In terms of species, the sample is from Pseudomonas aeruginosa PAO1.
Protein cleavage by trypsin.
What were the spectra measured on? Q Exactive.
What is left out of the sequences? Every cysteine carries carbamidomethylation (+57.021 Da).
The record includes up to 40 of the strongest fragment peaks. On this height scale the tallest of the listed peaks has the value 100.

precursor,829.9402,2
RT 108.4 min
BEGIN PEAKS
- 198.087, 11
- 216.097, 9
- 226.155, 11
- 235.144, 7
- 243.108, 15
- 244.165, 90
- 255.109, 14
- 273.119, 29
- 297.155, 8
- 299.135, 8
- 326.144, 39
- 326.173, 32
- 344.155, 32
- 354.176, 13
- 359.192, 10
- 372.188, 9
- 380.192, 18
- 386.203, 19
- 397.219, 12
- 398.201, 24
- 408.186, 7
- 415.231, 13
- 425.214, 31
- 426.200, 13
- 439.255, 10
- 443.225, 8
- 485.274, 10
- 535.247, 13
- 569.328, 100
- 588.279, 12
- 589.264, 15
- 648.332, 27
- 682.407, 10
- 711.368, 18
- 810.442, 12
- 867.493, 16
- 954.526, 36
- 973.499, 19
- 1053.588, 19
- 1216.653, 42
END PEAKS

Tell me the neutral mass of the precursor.
It comes to 1657.866 Da, via (m/z − 1.00728) × 2.

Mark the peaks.
569.328 (y5+); 244.165 (y2+); 1216.653 (y11+); 326.144 (b4-H2O+); 954.526 (y9+); 326.173 (int(PLD)); 344.155 (b4+); 425.214 (b5-H2O+); 273.119 (int(GNT)); 1053.588 (y10+); 386.203 (int(SGQI)); 867.493 (y8+); 243.108 (b3+); 589.264 (b6-NH3+); 255.109 (int(GNT-H2O)); 426.200 (b5-NH3+); 415.231 (a5+); 588.279 (b6-H2O+); 198.087 (int(NT-H2O)); 226.155 (y2-H2O+); 682.407 (y6+); 439.255 (int(IPLD)); 359.192 (y3+); 216.097 (int(NT)); 372.188 (int(GNTV)); 443.225 (b5+)

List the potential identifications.
AGNTVYVSGQIPLDPK, probability 0.99

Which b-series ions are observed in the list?
b3, b4 and b5.

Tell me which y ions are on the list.
y2, y3, y5, y6, y8, y9, y10 and y11.

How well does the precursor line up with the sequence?
Referenced to the computed m/z of 829.9410, the error is -1.0 ppm.

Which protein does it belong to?
RidA family protein (PA5339, Q9HTL9), residues 24 to 39.